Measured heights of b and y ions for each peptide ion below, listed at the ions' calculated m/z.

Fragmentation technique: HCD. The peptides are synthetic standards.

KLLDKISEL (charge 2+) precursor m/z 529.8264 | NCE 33
132.102 22 y1
242.186 24 b2
261.145 6 y2
348.177 10 y3
355.270 14 b3
461.261 4 y4
464.279 18 b8(2+)
470.297 84 b4
589.356 20 y5
598.392 18 b5
704.383 43 y6
711.476 22 b6
798.508 16 b7
817.467 100 y7
927.551 16 b8
930.551 57 y8

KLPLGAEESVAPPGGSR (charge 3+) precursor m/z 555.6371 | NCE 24
237.127 4 y5(2+)
242.186 2 b2
285.653 80 y6(2+)
321.172 14 y7(2+)
376.194 1 y4
419.737 2 b8(2+)
452.323 1 b4
463.253 8 b9(2+)
473.247 26 y5
512.787 7 b10(2+)
548.306 16 b11(2+)
570.299 100 y6
580.382 3 b6
596.832 3 b12(2+)
641.337 35 y7
709.424 2 b7
712.362 2 y15(2+)
740.405 5 y8
827.437 2 y9
838.467 4 b8
925.499 14 b9
1024.567 13 b10
1095.604 20 b11

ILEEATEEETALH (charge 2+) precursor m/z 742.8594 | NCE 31
156.077 50 y1
227.175 100 b2
269.161 30 y2
340.198 20 y3
356.218 35 b3
441.246 30 y4
485.261 10 b4
556.298 10 b5
570.288 25 y5
699.331 40 y6
828.373 40 y7
929.421 70 y8
1000.458 60 y9
1129.501 40 y10
1258.543 55 y11
1371.627 10 y12

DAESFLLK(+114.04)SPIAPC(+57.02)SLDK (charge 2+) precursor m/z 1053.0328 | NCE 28
262.140 5 y2
403.146 4 b4
462.256 6 y4
550.214 14 b5
663.298 34 b6
719.339 72 y6
776.383 20 b7
790.376 33 y7
851.963 4 y14(2+)
895.479 10 y15(2+)
1000.513 70 y9
1018.520 24 b8
1087.545 100 y10
1105.552 10 b9
1329.683 50 y11
1386.726 14 b12
1442.767 27 y12
1555.851 14 y13